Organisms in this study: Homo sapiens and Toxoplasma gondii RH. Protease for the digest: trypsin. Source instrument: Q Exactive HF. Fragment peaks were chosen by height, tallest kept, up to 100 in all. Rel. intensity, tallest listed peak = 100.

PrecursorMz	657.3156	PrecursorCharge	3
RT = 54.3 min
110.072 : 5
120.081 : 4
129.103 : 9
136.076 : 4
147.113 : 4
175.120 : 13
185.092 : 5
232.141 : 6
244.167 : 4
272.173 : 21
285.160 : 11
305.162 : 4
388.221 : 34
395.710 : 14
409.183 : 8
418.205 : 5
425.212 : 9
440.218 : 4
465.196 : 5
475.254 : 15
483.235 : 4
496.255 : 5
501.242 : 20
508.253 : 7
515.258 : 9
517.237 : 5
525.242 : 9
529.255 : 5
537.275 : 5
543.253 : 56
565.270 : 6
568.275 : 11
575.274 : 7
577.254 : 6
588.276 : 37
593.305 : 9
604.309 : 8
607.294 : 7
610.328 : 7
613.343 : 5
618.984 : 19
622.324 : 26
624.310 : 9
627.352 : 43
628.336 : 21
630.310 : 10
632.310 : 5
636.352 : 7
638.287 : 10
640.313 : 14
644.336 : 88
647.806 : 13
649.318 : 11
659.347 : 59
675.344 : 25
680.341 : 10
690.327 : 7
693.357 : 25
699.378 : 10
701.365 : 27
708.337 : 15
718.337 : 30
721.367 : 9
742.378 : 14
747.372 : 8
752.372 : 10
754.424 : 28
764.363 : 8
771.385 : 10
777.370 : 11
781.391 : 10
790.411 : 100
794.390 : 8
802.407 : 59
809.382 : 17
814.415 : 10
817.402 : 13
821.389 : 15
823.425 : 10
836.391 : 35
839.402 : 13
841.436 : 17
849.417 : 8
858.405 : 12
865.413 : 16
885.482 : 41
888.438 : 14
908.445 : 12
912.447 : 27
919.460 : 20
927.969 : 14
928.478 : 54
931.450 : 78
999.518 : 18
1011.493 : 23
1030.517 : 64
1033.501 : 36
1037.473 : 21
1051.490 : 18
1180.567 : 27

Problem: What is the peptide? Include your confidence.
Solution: DPSASHLQQSEPAFSPGSK
Probability: 99%

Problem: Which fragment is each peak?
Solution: 110.072 (immonium H), 120.081 (immonium F), 129.103 (y1-H2O), 147.113 (y1), 185.092 (a2), 388.221 (y4), 395.710 (y8++), 475.254 (y5), 517.237 (b10-H2O++), 593.305 (PSASHL internal), 604.309 (y6-H2O), 622.324 (y6), 675.344 (y7-H2O), 680.341 (a7), 690.327 (b7-H2O), 693.357 (y7), 708.337 (b7), 790.411 (y8), 836.391 (b8), 919.460 (y9), 927.969 (y18++), 1051.490 (b10)
Probable second peptide in the scan: GVQVETISPGDGR (2+, m/z 657.84): 175.120 (y1), 232.141 (y2), 285.160 (b3), 501.242 (y5), 588.276 (y6), 701.365 (y7), 802.407 (y8), 931.450 (y9), 1030.517 (y10)